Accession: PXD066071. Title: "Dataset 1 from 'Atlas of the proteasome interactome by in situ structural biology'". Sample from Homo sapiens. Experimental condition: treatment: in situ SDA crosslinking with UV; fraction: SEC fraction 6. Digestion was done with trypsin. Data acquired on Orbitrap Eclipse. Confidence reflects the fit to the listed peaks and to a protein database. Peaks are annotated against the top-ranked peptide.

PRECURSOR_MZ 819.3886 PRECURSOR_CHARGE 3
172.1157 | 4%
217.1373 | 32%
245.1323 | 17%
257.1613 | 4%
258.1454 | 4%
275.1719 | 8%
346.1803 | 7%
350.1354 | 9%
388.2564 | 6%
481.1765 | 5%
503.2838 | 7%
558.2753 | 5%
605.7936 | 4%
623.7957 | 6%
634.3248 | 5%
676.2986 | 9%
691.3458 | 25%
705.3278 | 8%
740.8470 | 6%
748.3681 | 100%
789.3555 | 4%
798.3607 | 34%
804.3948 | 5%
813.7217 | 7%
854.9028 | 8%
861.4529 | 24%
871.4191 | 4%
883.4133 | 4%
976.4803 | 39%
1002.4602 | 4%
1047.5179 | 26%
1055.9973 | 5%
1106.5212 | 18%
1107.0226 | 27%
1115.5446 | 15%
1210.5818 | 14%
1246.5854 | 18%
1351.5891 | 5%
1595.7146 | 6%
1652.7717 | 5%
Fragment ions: a2 at 217.1373; b2 at 245.1323; y2-H2O at 257.1613; y2-NH3 at 258.1454; y2 at 275.1719; b3 at 346.1803; int YAD at 350.1354; y3 at 388.2564; int MYAD at 481.1765; y4 at 503.2838; b10²⁺ at 558.2753; y11²⁺ at 605.7936; b11²⁺ at 623.7957; y5 at 634.3248; b6 at 676.2986; y6 at 691.3458; b12²⁺ at 705.3278; b13²⁺ at 740.8470; y7 at 748.3681; b14-H2O²⁺ at 789.3555; b14²⁺ at 798.3607; b7 at 804.3948; prec-NH3³⁺ at 813.7217; b15²⁺ at 854.9028; y8 at 861.4529; b16²⁺ at 883.4133; y9 at 976.4803; y10 at 1047.5179; y19²⁺ at 1055.9973; y20²⁺ at 1106.5212; y20²⁺+i at 1107.0226; b10 at 1115.5446; y11 at 1210.5818; b11 at 1246.5854; b14 at 1595.7146; y15 at 1652.7717
Peptide call: MLTSDQKPDVMYADIGGMDIQK
Assignment confidence: 99%
Alternatives: none
Molecular formula: C104H170N26O36S3; Theoretical neutral mass: 2455.1433 Da; Error: +0.3 ppm; Species: Homo sapiens; Order not shown by the fragments: M1-L2, S4-Q6, P8-V10, Q21-K22